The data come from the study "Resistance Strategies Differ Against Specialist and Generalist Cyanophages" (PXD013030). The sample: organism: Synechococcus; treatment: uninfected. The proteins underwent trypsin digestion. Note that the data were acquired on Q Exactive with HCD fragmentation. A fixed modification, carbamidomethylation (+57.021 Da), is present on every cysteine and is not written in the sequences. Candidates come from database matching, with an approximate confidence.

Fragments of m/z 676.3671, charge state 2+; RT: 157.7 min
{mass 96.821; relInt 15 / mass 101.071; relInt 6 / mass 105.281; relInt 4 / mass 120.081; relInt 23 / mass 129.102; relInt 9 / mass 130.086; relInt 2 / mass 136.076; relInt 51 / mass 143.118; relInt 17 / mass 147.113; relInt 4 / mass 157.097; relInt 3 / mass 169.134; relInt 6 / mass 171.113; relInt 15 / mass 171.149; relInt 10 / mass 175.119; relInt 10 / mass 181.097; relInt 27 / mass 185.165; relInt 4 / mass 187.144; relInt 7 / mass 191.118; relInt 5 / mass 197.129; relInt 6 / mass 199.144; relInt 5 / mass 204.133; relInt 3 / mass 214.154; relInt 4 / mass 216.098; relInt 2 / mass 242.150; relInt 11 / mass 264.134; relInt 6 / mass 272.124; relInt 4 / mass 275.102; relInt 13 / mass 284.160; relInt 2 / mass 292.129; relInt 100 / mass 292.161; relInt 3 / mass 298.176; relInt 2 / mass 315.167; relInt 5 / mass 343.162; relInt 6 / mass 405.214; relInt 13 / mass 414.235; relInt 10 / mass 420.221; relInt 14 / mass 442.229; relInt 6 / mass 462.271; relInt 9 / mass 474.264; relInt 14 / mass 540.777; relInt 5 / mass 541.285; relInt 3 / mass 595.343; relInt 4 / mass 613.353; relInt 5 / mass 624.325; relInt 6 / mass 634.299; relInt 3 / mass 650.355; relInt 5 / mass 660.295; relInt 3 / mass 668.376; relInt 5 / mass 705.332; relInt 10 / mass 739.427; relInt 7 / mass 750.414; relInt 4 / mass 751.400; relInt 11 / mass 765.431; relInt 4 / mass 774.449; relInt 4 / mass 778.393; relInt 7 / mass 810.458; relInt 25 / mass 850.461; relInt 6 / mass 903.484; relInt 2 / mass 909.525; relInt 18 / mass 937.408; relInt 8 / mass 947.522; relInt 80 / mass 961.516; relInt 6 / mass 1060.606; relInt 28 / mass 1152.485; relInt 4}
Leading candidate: YQLPVTTTLMGK
Match confidence: 99%
Modifications: none
Elemental formula: C61H102N14O18S
Monoisotopic mass: 1350.7217 Da
Precursor mass error: -1.5 ppm
Share of listed intensity explained: 53%
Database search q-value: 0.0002
Measured neutral mass: 1350.720 Da
Peak assignments: 101.071 -> Q immonium | 129.102 -> y1-H2O | 130.086 -> y1-NH3 | 136.076 -> Y immonium | 147.113 -> y1 | 169.134 -> int PV-CO | 197.129 -> int PV | 204.133 -> y2 | 214.154 -> int QL-CO | 242.150 -> int QL | 264.134 -> a2 | 275.102 -> b2-NH3 | 292.129 -> b2 | 298.176 -> int PVT | 405.214 -> b3 | 474.264 -> y9++ | 613.353 -> int PVTTTL | 650.355 -> y6 | 751.400 -> y7 | 850.461 -> y8 | 947.522 -> y9 | 1060.606 -> y10